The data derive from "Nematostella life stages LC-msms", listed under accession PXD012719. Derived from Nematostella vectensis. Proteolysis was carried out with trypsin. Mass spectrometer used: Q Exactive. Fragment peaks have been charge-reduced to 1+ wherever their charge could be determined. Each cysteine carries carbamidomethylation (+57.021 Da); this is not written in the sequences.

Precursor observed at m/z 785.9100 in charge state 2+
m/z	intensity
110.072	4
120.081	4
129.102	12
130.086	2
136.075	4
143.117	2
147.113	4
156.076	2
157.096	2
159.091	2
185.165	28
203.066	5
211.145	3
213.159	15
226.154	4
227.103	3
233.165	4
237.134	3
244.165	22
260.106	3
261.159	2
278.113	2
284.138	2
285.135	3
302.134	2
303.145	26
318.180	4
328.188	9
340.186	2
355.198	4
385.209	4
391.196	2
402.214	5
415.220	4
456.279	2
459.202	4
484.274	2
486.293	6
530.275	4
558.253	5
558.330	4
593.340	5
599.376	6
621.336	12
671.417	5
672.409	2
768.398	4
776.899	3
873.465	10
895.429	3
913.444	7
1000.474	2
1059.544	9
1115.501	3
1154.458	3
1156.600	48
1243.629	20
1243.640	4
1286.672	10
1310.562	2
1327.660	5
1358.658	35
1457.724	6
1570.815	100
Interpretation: LVDSPWSDLGKEPK [99%]
Modifications: none | Molecular formula: C71H111N17O23 | Theoretical neutral mass: 1569.8039 Da | Backbone bonds with an ion: 10 of 13 | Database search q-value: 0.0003 | Precursor neutral mass: 1569.805 Da
Labelled peaks: 147.11 = y1, 244.17 = y2, 558.33 = y5, 671.42 = y6, 873.47 = y8, 1059.54 = y9, 530.28 = y9²⁺, 1156.60 = y10, 1243.63 = y11, 1358.66 = y12, 1457.72 = y13, 213.16 = b2, 328.19 = b3, 415.22 = b4, 1327.66 = b12, 129.10 = y1-H2O, 130.09 = y1-NH3, 226.15 = y2-H2O, 355.20 = y3-H2O, 484.27 = y4-NH3, 385.21 = y7-NH3²⁺, 185.17 = a2, 776.90 = precursor-H2O²⁺, 1570.82 = precursor, 203.07 = int(DS), 227.10 = int(EP), 284.14 = int(PW), 302.13 = int(VDS), 159.09 = immonium W